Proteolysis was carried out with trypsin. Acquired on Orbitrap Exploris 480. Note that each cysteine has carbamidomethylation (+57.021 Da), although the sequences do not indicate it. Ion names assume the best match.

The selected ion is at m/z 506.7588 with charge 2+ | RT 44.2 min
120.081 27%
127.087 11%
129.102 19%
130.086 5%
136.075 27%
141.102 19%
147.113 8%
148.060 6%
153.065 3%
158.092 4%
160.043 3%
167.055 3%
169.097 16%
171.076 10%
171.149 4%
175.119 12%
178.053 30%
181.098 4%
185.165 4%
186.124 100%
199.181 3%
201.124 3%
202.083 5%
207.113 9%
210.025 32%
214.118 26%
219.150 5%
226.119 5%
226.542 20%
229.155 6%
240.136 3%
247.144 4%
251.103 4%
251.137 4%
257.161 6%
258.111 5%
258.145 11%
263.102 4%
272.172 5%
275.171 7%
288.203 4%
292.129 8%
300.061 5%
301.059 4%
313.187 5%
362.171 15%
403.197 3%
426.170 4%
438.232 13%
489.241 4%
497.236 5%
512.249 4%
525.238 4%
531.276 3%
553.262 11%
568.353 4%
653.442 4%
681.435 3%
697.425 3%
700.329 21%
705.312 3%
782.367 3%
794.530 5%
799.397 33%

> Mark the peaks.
{"147.113": "y1 +K", "275.171": "y2 +Q", "438.232": "y3 +Y", "553.262": "y4 +D", "700.329": "y5 +F", "799.397": "y6 +V", "214.118": "b2 +NV", "313.187": "b3 +V", "129.102": "y1-H2O", "130.086": "y1-NH3", "257.161": "y2-H2O", "258.145": "y2-NH3", "782.367": "y6-NH3", "186.124": "a2", "219.150": "internal VF-CO", "247.144": "internal VF", "263.102": "internal FD", "292.129": "internal YQ", "362.171": "internal VFD", "525.238": "internal VFDY", "120.081": "imm F", "136.075": "imm Y"}

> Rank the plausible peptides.
NVVFDYQK [confident]

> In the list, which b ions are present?
b2 and b3.

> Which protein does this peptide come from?
Glutamate--tRNA ligase (gltX, A0ABX5QQH4), residues 285 to 292.